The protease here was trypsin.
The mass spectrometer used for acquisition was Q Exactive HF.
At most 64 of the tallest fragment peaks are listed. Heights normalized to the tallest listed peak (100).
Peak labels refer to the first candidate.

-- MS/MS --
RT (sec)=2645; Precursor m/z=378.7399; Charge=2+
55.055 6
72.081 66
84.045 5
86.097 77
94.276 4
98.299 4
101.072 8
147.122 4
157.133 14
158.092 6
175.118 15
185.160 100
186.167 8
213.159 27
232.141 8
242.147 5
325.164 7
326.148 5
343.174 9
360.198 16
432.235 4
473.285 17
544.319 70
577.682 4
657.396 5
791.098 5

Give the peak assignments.
72.08  V immonium
84.05  Q-NH3 immonium
86.10  L/I immonium
101.07  Q immonium
158.09  y1-NH3
175.12  y1
213.16  b2
232.14  y2
242.15  int. LQ
343.17  y3-NH3
360.20  y3
473.29  y4
544.32  y5
657.40  y6

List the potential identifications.
VLALQGR
ID confidence: 0.99

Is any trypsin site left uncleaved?
None.